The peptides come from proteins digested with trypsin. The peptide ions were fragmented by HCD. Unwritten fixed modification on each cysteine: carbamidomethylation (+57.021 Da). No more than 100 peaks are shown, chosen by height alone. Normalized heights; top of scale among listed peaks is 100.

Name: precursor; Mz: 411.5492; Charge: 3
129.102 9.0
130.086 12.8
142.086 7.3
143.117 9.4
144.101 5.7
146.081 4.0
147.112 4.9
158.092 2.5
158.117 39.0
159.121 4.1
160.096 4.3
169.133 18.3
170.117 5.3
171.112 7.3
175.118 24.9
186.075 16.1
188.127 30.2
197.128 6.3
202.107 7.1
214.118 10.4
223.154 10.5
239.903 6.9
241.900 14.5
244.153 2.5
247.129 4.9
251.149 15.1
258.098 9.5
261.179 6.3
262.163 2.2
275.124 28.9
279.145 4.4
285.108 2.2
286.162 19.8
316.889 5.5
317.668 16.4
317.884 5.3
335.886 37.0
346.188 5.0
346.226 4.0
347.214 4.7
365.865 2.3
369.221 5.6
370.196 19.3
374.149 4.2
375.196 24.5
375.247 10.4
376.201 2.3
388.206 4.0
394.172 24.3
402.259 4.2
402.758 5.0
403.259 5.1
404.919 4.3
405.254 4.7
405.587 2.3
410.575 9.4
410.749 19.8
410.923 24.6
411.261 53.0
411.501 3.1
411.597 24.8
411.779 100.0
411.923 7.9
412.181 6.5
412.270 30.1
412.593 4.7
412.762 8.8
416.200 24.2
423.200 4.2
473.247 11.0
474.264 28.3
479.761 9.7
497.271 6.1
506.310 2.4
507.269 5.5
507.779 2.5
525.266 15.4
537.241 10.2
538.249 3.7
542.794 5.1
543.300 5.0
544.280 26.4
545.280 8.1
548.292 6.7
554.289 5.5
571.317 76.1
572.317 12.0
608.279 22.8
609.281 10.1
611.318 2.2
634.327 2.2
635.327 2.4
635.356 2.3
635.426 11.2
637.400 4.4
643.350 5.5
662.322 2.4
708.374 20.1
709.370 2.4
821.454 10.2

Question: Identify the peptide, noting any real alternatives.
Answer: HHHLHPVAER
Probability correct: 99%

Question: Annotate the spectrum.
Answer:
m/z 158.092: y1-NH3
m/z 175.118: y1
m/z 247.129: a2
m/z 275.124: b2
m/z 286.162: y5^2
m/z 365.865: y9^3
m/z 375.196: y3
m/z 376.201: y3 13C
m/z 388.206: internal HHL
m/z 394.172: b3-H2O
m/z 474.264: y4
m/z 479.761: y8^2
m/z 497.271: a4
m/z 525.266: b4
m/z 548.292: y9^2
m/z 554.289: y5-NH3
m/z 571.317: y5
m/z 572.317: y5 13C
m/z 634.327: a5
m/z 662.322: b5
m/z 708.374: y6
m/z 821.454: y7